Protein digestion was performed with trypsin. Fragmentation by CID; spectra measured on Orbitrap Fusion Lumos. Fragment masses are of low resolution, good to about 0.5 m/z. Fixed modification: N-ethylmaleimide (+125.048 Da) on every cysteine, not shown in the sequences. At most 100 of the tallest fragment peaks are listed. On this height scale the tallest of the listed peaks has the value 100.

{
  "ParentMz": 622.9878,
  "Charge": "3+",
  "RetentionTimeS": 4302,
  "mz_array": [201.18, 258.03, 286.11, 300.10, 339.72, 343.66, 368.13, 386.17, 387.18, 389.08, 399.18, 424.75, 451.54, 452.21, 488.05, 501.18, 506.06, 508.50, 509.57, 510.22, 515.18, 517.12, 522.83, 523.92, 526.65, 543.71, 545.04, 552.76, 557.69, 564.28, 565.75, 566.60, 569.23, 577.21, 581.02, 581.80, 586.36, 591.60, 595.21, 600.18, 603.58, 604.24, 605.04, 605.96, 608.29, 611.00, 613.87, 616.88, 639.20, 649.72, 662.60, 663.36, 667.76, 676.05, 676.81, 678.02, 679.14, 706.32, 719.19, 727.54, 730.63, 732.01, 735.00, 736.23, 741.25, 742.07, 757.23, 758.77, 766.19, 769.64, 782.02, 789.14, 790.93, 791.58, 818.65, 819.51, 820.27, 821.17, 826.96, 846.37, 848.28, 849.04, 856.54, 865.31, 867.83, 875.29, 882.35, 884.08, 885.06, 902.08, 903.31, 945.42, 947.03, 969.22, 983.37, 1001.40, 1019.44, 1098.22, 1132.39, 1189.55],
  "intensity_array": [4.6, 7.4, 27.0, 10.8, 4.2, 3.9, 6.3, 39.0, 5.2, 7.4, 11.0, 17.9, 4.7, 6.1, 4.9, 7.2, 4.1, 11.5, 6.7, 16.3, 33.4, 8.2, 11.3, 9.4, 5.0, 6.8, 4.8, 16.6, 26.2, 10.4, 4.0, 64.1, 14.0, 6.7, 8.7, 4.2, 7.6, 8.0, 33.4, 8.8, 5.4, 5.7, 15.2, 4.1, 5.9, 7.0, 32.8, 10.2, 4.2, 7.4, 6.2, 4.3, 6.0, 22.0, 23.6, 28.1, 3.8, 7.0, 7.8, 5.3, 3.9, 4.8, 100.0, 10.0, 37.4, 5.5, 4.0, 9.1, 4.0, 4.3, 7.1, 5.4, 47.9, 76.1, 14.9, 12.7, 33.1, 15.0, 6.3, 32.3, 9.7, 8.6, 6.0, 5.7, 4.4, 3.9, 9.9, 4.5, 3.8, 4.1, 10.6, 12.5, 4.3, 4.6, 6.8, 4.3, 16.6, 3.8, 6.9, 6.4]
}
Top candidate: VWIGLHDPTLGYEPNR
Confidence in the match: 0.99
Not ruled out: -
Molecular formula: C86H127N23O24
Monoisotopic mass: 1865.9424 Da
Matched intensity: 49%
Protein match: Regenerating islet-derived protein 3-gamma (Reg3g, O09049)
Residues: 102-117
Taxon: Mus musculus
Termini: one end was not made by the enzyme
Residues the ladder does not order: V1-W2, G4-L5, D7-T9, P14-R16
Peak annotations:
- b2, 286.11
- y3, 386.17
- y3 isotope, 387.18
- b3, 399.18
- y7^2, 424.75
- b9^2, 510.22
- y4, 515.18
- b10-18^2, 557.69
- b10^2, 566.60
- b5, 569.23
- y10^2, 581.02
- b11^2, 595.21
- precursor-18^3, 616.88
- y11^2, 649.72
- b12^2, 676.81
- y5, 678.02
- y5 isotope, 679.14
- y13^2, 735.00
- b13^2, 741.25
- y14^2, 791.58
- y7, 848.28
- b9, 1019.44
- b10, 1132.39
- b11, 1189.55